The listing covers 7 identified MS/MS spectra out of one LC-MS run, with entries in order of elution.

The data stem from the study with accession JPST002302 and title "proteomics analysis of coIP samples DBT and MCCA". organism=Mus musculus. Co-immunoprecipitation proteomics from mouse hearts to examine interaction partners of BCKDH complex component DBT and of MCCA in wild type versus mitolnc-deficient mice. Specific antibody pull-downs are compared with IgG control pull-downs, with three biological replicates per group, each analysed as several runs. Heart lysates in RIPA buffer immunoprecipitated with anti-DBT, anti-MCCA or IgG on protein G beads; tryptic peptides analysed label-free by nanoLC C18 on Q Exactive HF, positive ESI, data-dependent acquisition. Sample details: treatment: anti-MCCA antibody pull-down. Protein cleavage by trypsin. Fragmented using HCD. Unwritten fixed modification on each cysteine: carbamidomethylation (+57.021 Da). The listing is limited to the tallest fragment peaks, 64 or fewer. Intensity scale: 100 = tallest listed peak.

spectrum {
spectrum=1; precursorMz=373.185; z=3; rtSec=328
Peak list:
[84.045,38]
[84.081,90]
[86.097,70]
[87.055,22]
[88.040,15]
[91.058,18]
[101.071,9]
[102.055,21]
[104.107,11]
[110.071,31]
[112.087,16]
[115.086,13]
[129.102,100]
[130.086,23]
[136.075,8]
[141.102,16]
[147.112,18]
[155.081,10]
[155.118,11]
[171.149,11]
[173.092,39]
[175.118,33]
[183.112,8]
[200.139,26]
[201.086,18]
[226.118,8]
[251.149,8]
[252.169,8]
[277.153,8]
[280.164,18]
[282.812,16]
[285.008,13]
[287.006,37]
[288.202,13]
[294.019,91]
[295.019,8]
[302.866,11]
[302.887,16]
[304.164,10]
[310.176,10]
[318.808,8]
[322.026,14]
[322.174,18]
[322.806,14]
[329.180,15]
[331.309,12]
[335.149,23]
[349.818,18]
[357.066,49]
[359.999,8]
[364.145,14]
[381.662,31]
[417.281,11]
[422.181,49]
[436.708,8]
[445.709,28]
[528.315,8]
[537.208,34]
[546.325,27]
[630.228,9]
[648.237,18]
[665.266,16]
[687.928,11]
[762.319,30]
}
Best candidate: NLKPQDSCR, almost certain
Formula: C44H76N16O16S; Intensity explained: 39%; Taxon: Mus musculus
Annotated peaks: {"84.045": "immonium Q-NH3", "84.081": "immonium K-NH3", "86.097": "immonium L/I", "87.055": "a1", "88.040": "immonium D", "101.071": "immonium Q", "112.087": "immonium R-NH3", "175.118": "y1", "200.139": "a2", "335.149": "y2", "381.662": "y6++", "422.181": "y3", "436.708": "y7-H2O++", "445.709": "y7++", "537.208": "y4", "648.237": "y5-NH3", "665.266": "y5", "762.319": "y6"}

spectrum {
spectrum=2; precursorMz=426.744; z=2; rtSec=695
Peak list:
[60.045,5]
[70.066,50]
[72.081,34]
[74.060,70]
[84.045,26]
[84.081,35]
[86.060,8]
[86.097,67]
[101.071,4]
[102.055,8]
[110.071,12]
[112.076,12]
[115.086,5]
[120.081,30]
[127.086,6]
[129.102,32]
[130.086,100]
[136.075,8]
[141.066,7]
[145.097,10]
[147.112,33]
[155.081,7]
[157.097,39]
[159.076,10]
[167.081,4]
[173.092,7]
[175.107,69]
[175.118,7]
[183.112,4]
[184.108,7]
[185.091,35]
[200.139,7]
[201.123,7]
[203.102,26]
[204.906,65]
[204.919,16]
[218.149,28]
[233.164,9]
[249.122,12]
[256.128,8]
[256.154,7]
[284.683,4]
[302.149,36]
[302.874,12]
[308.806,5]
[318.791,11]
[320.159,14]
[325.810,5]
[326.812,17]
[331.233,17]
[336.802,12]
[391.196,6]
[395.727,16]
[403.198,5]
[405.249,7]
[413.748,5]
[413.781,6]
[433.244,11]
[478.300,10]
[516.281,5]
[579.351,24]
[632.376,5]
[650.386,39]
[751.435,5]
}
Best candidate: TTATFIAK, almost certain
Formula: C39H65N9O12; Intensity explained: 61%; Taxon: Mus musculus
Annotated peaks: {"74.060": "a1", "84.081": "immonium K-NH3", "86.097": "immonium L/I", "120.081": "immonium F", "129.102": "y1-H2O", "130.086": "y1-NH3", "145.097": "int TA-CO", "147.112": "y1", "155.081": "int TA-H2O", "173.092": "int TA", "175.107": "a2", "185.091": "b2-H2O", "200.139": "y2-H2O", "201.123": "y2-NH3", "203.102": "b2", "218.149": "y2", "249.122": "int TF", "256.128": "b3-H2O", "302.149": "int ATF-H2O", "320.159": "int ATF", "331.233": "y3", "433.244": "int ATFI", "478.300": "y4", "579.351": "y5", "632.376": "y6-H2O", "650.386": "y6", "751.435": "y7"}

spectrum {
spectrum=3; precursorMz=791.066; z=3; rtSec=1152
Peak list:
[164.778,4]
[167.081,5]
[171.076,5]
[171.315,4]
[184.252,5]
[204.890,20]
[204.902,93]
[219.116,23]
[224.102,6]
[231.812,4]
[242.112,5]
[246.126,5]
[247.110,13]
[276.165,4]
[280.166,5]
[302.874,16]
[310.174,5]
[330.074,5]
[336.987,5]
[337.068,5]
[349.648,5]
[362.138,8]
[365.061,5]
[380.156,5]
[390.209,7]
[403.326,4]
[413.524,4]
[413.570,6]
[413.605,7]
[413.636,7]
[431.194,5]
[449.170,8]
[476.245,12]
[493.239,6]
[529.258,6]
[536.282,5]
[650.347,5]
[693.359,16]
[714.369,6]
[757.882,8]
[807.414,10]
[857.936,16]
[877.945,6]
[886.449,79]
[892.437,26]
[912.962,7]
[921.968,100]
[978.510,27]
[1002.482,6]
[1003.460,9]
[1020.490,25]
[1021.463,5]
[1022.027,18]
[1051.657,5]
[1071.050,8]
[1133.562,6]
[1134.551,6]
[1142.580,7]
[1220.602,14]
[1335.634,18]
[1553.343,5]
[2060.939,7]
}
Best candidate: SSGPSLAGTVESRPQTPLSEASGR, highly likely
Formula: C97H163N31O38; Intensity explained: 40%; Taxon: Mus musculus
Annotated peaks: {"224.102": "int SGP-H2O", "242.112": "int SGP", "390.209": "y4", "529.258": "b6", "693.359": "y13++", "757.882": "y14++", "807.414": "y15++", "857.936": "y16++", "886.449": "y17++", "912.962": "y18-H2O++", "921.968": "y18++", "978.510": "y19++", "1022.027": "y20++", "1142.580": "y11"}
Apparently also in the isolation window: M(ox)VDSLQTSLDAETR [z=2] - b2 247.110, y2 276.165, b3 362.138, b4 449.170, y4 476.245, y8 892.437, y9 1020.490, y12 1335.634

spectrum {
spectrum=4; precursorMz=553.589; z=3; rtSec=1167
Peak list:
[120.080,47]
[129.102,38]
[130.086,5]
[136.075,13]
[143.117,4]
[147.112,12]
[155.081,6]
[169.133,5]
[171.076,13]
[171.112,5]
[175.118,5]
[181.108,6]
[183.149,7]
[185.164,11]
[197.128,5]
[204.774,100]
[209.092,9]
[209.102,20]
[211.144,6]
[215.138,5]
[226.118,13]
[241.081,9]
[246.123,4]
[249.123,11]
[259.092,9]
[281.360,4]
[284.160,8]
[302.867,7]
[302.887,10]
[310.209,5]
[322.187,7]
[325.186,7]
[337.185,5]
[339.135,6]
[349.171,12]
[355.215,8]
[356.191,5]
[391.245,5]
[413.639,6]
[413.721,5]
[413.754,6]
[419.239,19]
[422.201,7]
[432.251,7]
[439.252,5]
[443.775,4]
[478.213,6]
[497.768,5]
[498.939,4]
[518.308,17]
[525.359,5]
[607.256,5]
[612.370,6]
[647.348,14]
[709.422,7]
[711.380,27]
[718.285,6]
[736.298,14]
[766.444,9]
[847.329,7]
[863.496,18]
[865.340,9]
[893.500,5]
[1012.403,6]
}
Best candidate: HAPLVEFEEEESDK, almost certain
Formula: C72H107N17O28; Intensity explained: 38%; Taxon: Mus musculus
Annotated peaks: {"120.080": "immonium F", "129.102": "y1-H2O", "130.086": "y1-NH3", "147.112": "y1", "181.108": "a2", "209.102": "b2", "310.209": "int PLV", "349.171": "y3", "391.245": "a4", "419.239": "b4", "439.252": "int PLVE", "478.213": "y4", "518.308": "b5", "607.256": "y5", "647.348": "b6", "718.285": "y6-H2O", "736.298": "y6", "847.329": "y7-H2O", "865.340": "y7", "1012.403": "y8"}

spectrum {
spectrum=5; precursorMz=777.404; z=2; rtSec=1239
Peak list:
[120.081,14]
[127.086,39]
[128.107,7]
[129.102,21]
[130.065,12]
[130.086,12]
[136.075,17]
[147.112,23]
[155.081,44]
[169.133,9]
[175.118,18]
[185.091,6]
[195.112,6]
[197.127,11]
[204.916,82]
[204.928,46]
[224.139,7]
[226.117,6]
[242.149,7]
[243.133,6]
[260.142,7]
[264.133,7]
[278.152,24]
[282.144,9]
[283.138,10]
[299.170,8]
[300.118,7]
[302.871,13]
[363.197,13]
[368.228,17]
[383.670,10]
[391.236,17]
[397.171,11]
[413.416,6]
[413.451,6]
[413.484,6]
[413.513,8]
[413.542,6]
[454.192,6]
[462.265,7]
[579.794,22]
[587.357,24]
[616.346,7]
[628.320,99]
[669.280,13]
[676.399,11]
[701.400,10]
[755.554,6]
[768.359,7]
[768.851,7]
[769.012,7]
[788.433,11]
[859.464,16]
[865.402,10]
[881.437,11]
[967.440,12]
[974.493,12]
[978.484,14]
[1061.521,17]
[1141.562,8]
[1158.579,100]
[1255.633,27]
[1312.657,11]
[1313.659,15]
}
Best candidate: AGIGPPSDASNPVLMK, almost certain
Formula: C67H112N18O22S; Intensity explained: 62%; Taxon: Mus musculus
Annotated peaks: {"127.086": "int GP-CO", "129.102": "y1-H2O", "130.086": "y1-NH3", "147.112": "y1", "155.081": "int GP", "169.133": "int PV-CO", "185.091": "int PS", "195.112": "int PP", "197.127": "int PV", "224.139": "b3-H2O", "242.149": "b3", "260.142": "y2-H2O", "264.133": "int PPS-H2O", "278.152": "y2", "282.144": "int PPS", "299.170": "b4", "300.118": "int PSD", "391.236": "y3", "397.171": "int PPSD", "579.794": "y11++", "587.357": "y5", "628.320": "y12++", "701.400": "y6", "788.433": "y7", "859.464": "y8", "967.440": "b11", "974.493": "y9", "1061.521": "y10", "1141.562": "y11-NH3", "1158.579": "y11", "1255.633": "y12", "1312.657": "y13", "1313.659": "y13 13C"}

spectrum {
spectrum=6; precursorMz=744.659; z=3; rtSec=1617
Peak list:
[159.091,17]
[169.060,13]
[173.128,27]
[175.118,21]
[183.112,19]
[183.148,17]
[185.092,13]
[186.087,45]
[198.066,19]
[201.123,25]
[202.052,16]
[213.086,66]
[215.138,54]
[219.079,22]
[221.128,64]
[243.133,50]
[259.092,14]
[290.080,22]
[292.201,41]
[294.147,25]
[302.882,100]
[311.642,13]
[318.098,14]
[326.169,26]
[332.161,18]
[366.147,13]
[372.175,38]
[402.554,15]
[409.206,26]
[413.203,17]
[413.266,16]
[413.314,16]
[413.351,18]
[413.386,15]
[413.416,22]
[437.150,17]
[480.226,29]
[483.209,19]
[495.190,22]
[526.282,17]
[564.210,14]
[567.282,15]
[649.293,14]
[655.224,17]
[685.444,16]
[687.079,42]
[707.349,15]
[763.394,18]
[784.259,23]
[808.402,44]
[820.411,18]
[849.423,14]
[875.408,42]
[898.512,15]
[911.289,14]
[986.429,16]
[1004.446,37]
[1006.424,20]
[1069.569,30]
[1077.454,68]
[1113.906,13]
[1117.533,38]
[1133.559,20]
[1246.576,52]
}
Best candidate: AM(ox)FECEVSEPDITVQWM(ox)K, almost certain
Formula: C96H146N22O33S3; Intensity explained: 17%; Taxon: Mus musculus
Annotated peaks: {"159.091": "immonium W", "219.079": "b2", "294.147": "y2", "366.147": "b3", "480.226": "y3", "495.190": "b4", "567.282": "y9++", "655.224": "b5", "707.349": "y5", "784.259": "b6", "808.402": "y6", "1069.569": "y9-CH4SO", "1133.559": "y9"}
Apparently also in the isolation window: IEELEEEIEAER [z=2] - y1 175.118, b2 243.133, b3 372.175, y7 875.408, y8 1004.446, y9 1117.533, y10 1246.576

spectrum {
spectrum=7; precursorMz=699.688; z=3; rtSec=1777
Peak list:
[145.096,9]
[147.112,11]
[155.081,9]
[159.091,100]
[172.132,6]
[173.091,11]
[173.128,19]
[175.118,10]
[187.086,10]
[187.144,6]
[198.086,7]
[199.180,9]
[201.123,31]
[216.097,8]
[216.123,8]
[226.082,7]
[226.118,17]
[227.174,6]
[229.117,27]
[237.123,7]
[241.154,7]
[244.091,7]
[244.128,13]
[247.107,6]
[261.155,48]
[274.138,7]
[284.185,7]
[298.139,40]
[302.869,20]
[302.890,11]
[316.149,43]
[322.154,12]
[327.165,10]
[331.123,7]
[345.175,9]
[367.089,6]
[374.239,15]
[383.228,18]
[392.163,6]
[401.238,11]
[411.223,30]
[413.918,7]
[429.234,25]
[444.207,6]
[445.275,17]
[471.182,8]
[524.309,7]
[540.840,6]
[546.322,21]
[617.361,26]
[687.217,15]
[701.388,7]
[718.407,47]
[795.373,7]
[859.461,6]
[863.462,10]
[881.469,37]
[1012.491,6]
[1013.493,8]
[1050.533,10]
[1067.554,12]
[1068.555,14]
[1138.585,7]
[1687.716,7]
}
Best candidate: IDSIISQDSAWYTATAINK, almost certain
Formula: C93H145N23O32; Intensity explained: 72%; Taxon: Mus musculus
Annotated peaks: {"145.096": "int TA-CO", "147.112": "y1", "155.081": "int TA-H2O", "159.091": "immonium W", "173.091": "int TA", "198.086": "int SQ-H2O", "199.180": "int II-CO", "201.123": "a2", "216.097": "int SQ", "227.174": "int II", "229.117": "b2", "244.091": "int QD", "244.128": "y2-NH3", "261.155": "y2", "274.138": "int TAT", "298.139": "b3-H2O", "316.149": "b3", "331.123": "int SQD", "345.175": "int TATA", "374.239": "y3", "401.238": "a4", "411.223": "b4-H2O", "429.234": "b4", "444.207": "int ISQD", "445.275": "y4", "524.309": "b5-H2O", "546.322": "y5", "617.361": "y6", "718.407": "y7", "863.462": "y8-H2O", "881.469": "y8", "1012.491": "b10-H2O", "1013.493": "b10-H2O 13C", "1067.554": "y9", "1068.555": "y9 13C", "1138.585": "y10"}